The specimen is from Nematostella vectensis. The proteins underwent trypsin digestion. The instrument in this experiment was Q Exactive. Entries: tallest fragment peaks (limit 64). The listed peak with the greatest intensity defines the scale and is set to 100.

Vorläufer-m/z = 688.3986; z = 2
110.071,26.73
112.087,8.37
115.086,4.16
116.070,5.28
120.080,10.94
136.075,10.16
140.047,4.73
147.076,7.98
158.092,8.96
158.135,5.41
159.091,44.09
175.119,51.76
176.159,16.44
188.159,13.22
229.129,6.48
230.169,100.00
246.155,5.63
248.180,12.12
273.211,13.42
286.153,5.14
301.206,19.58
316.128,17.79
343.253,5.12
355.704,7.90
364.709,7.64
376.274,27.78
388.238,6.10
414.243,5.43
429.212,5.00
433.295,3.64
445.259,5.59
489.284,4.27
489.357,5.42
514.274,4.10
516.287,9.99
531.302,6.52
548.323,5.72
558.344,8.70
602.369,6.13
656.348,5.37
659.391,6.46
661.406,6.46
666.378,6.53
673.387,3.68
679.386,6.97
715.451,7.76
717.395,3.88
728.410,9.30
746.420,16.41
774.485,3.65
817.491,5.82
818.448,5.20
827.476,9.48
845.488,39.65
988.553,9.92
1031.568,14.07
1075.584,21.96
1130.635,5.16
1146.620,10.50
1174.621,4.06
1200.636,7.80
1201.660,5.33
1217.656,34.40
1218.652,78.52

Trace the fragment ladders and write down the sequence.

Precursor m/z 688.3986 at 2+ works out to 1374.783 Da neutral mass.

y series, read from the C-terminus, starting from water plus a proton (19.018):
y1 175.119: +156.101 = R
y2 246.155: +71.036 = A
y4 531.302: +285.147 = a gap that fits E + R, or V + W (order open)
y 717.395: +186.093 = a gap that fits W, or S + V (order open)
y 818.448: +101.053 = T
y 988.553: +170.105 = a gap that fits A + V, or G + L/I (order open)
y 1075.584: +87.031 = S
What remains between the final y ion and the whole peptide (MH+)? 300.21 = A with the terminal +229.16

b series read N-terminus first; origin at a proton (1.007):
b1 301.206: +300.199 = A with the terminal +229.16
b2 388.238: +87.032 = S
b3 445.259: +57.021 = G
b4 558.344: +113.085 = L/I
b5 659.391: +101.047 = T
b6 746.420: +87.029 = S
b7 845.488: +99.068 = V
b8 1031.568: +186.080 = W
b9 1130.635: +99.067 = V
End of the b ladder to MH+ - H2O: 227.14 = a gap that fits A + R, or L/I + N, or Q + V (order open)

The match is (tmt)-ASGLTSVWVAR (calculated mass 1374.782 Da). The mass differences alone cannot distinguish L from I.

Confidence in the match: 99%
Fragment ions:
112.087	immonium R-NH3
158.092	y1-NH3
159.091	immonium W
175.119	y1
229.129	y2-NH3
230.169	cleaved tag
246.155	y2
273.211	a1
301.206	b1
388.238	b2
445.259	b3
514.274	y4-NH3
531.302	y4
558.344	b4
659.391	b5
679.386	parent-H2O²⁺
717.395	y6
728.410	b6-H2O
746.420	b6
817.491	a7
818.448	y7
827.476	b7-H2O
845.488	b7
988.553	y9
1031.568	b8
1075.584	y10
1130.635	b9